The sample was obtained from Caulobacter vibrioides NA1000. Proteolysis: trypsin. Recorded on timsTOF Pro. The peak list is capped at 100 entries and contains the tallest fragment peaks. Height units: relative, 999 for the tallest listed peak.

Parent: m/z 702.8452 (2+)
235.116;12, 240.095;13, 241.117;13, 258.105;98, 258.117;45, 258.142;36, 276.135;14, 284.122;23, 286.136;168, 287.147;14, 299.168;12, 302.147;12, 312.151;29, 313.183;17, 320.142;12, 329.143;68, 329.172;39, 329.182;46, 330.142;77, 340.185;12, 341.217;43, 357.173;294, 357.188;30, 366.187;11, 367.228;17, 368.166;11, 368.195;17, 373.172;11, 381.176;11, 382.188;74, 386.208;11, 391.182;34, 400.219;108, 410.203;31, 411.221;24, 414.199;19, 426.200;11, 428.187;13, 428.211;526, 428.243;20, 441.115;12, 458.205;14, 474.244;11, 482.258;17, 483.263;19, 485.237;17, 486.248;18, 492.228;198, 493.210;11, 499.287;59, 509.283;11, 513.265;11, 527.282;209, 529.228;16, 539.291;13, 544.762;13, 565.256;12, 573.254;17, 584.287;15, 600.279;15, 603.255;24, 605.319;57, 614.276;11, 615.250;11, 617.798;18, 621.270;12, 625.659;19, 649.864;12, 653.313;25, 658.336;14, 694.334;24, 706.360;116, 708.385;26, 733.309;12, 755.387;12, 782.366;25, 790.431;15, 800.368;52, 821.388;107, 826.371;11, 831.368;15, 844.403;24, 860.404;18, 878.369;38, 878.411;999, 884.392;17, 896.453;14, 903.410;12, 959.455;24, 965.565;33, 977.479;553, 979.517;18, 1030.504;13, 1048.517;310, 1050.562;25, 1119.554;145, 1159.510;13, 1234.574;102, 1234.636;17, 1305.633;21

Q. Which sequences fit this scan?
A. VADAAVGDTITDEK, probability 99%

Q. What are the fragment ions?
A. 258.142 [a3], 286.136 [b3], 329.143 [ADAA internal], 329.182 [a4], 357.173 [b4], 373.172 [y3-H2O], 391.182 [y3], 400.219 [a5], 410.203 [b5-H2O], 428.211 [b5], 492.228 [y4], 499.287 [a6], 527.282 [b6], 605.319 [y5], 617.798 [y12²⁺], 653.313 [y13²⁺], 694.334 [precursor-NH3²⁺], 706.360 [y6], 782.366 [b9-H2O], 800.368 [b9], 821.388 [y7], 860.404 [y8-H2O], 878.411 [y8], 959.455 [y9-H2O], 977.479 [y9], 1030.504 [y10-H2O], 1048.517 [y10], 1119.554 [y11], 1234.574 [y12], 1305.633 [y13]

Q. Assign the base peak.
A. It is y8 at m/z 878.411: the last 8 residues (GDTITDEK), charge 1+.

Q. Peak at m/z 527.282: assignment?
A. m/z 527.282, ion b6, the first 6 residues (VADAAV), charge 1+.

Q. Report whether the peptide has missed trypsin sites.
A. No, none.